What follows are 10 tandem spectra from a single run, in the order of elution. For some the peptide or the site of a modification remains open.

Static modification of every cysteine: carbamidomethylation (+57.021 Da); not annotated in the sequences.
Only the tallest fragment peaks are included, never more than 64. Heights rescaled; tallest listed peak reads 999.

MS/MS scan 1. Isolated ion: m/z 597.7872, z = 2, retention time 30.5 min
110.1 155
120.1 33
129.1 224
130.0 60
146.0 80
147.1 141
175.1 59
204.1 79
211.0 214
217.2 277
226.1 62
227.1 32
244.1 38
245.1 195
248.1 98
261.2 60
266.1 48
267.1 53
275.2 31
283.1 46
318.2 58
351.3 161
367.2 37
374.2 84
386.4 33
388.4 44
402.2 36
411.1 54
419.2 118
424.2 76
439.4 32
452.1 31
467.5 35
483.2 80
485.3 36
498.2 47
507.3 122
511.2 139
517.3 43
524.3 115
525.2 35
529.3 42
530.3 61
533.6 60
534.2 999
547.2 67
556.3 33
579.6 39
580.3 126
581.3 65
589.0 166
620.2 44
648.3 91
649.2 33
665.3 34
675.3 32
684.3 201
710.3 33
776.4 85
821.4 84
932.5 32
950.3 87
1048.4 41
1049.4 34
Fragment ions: nothing assigned
Top hit: no reliable match

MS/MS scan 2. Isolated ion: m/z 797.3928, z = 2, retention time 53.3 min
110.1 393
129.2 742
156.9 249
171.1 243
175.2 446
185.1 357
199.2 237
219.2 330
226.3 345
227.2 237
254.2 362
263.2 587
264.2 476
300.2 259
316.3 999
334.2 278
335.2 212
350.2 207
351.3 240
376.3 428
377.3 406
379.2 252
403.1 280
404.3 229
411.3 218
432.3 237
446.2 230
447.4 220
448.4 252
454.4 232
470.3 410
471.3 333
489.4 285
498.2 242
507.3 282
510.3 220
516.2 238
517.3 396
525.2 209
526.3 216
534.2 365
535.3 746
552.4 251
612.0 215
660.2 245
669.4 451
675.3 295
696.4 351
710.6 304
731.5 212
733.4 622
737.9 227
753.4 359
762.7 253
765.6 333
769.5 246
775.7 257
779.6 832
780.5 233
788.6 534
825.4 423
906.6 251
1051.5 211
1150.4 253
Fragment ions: y2 +SI at 219.2, y3 +P at 316.3, y7 at 769.5, y9²⁺ +DE at 507.3, b4 at 411.3, b5 +V at 510.3, b7 +AD at 696.4, b8 +E at 825.4, b10 +PE at 1051.5, b11 +V at 1150.4, a3 at 254.2, y5-NH3 or b10²⁺ at 526.3, parent-H2O²⁺ at 788.6
Top hit: HSGEVADEPEVKPSI (prob. 95%)
Calculated mass: 1592.7682 Da
Mass error: +1.8 ppm
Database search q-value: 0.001
Residues whose order the peaks leave open: H1-E4, P9-E10, S14-I15

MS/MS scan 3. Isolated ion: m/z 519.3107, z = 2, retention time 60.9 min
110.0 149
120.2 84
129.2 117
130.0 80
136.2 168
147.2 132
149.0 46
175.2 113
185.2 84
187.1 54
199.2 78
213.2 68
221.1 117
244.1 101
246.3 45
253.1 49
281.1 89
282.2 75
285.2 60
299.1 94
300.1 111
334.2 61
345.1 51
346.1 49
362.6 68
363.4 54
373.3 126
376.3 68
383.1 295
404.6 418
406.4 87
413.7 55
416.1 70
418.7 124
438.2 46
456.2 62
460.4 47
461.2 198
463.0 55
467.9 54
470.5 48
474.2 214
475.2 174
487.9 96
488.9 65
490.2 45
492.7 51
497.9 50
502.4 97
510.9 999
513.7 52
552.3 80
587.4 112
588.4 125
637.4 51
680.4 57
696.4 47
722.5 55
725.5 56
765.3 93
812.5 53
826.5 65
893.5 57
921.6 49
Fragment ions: nothing assigned
Top hit: not identified

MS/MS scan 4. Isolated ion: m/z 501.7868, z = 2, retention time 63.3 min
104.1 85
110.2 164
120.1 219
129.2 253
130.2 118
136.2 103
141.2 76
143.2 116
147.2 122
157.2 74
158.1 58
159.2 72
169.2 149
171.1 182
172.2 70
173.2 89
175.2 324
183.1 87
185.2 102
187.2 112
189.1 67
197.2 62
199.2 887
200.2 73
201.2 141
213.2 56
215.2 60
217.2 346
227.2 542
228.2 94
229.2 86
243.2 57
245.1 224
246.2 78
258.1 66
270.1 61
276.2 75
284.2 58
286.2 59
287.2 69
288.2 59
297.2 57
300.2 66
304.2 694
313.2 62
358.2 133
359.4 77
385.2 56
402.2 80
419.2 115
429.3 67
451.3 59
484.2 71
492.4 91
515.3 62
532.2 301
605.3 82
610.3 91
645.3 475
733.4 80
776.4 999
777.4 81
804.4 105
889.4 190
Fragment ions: y1 +R at 175.2, y2 +E at 304.2, y3 +D at 419.2, y4 +I at 532.2, y5 +L at 645.3, y6 +M at 776.4, y7 +L at 889.4, b2 +LL at 227.2, b3 +M at 358.2, y1-H2O at 157.2, y2-H2O at 286.2, y2-NH3 at 287.2, y3-NH3 at 402.2, y4-NH3 at 515.3, a2 at 199.2, imm(M) at 104.1, y6 M+1 at 777.4
Top hit: LLMLIDER (prob. 99%)
Calculated mass: 1001.5580 Da
Mass error: +1.1 ppm
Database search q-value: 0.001
Residues whose order the peaks leave open: none

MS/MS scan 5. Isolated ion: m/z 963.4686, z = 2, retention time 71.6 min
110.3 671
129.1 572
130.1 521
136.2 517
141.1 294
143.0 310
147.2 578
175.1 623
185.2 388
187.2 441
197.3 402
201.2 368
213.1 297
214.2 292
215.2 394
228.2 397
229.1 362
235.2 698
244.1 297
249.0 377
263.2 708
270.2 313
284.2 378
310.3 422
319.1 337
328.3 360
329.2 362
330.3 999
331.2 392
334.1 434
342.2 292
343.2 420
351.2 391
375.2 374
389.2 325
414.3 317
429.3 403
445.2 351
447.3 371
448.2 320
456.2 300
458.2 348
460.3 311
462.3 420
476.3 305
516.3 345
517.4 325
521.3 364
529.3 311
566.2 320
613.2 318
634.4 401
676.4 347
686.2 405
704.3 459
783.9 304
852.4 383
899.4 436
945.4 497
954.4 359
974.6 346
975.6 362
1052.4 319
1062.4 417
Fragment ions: y1 +R at 175.1, y8 at 974.6, y15²⁺ at 899.4, b2 +KD at 244.1, b3 +V at 343.2, b4 +D at 458.2, parent-H2O²⁺ at 954.4, imm(Y) at 136.2
Top hit: KDVDEAYMNKVELESR (prob. 45%); or another sequence or form (prob. 55%)

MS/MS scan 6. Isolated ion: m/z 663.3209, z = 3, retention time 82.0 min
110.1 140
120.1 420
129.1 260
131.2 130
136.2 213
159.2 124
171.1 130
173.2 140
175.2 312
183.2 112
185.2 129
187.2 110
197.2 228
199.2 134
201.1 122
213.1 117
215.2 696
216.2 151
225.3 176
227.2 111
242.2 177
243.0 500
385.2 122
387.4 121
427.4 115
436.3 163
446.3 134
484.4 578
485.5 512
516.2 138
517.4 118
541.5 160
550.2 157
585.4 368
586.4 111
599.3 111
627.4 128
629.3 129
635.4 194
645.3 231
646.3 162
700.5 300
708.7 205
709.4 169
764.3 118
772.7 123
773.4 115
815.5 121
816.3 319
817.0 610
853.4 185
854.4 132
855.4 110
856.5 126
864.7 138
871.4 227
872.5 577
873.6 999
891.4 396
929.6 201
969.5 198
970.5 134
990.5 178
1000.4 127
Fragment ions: nothing assigned
Top hit: unknown

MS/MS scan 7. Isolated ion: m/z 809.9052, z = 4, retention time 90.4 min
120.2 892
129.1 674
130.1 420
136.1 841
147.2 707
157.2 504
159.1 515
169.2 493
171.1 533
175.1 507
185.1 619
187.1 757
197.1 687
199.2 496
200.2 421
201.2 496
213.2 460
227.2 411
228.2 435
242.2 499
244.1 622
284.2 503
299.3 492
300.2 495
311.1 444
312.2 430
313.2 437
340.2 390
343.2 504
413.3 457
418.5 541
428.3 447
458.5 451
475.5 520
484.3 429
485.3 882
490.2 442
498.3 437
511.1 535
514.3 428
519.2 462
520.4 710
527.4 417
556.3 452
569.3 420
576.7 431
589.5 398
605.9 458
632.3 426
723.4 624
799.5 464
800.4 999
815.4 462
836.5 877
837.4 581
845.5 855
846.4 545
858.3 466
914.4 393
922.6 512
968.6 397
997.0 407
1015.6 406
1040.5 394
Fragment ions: nothing assigned
Top hit: no peptide assigned

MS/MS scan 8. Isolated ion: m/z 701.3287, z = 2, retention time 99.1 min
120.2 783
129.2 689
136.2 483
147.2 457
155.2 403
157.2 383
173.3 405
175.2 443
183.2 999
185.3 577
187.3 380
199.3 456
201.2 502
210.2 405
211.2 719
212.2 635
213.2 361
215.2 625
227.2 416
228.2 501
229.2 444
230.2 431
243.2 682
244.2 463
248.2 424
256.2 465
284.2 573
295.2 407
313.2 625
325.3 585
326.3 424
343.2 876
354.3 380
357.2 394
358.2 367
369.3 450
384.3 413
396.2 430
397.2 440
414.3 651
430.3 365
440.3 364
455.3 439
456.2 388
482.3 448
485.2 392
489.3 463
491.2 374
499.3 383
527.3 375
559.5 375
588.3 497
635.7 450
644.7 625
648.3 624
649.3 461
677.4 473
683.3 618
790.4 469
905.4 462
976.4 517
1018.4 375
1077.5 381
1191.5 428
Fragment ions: nothing assigned
Top hit: unidentified

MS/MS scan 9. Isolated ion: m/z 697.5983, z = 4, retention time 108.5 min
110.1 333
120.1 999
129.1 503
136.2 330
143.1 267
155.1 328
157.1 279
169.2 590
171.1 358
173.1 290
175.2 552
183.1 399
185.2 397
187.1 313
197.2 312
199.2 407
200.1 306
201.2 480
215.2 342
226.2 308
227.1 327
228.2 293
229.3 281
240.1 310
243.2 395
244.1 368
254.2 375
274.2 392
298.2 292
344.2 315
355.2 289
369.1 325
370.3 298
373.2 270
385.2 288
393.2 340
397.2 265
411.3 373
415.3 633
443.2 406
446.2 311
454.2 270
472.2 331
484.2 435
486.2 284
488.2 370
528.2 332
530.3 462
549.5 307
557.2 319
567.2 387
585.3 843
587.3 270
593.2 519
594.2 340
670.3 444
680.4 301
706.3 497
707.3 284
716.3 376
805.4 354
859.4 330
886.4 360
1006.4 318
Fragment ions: nothing assigned
Top hit: none found

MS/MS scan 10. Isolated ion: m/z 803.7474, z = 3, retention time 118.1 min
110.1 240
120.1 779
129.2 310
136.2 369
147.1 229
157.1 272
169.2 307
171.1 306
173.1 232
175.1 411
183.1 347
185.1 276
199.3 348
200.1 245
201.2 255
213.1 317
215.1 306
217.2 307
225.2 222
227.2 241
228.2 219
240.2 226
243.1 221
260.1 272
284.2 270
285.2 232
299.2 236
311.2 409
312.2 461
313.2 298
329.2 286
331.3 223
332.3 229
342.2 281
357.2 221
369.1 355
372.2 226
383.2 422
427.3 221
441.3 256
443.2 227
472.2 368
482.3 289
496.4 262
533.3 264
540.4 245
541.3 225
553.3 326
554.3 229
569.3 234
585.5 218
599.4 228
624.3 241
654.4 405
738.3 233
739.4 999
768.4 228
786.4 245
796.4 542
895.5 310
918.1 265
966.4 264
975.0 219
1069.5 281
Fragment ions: nothing assigned
Top hit: none found

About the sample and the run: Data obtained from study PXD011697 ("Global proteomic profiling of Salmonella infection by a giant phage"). Source organism: Salmonella phage SPN3US. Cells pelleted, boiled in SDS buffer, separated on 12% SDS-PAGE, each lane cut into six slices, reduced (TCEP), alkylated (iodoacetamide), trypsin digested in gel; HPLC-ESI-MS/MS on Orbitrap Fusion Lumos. The sample: material: cells; medium: M9CA medium with glucose. Protein cleavage by trypsin. The mass spectrometer used for acquisition was Orbitrap Fusion Lumos. The fragment scans are low resolution (about ±0.5 m/z).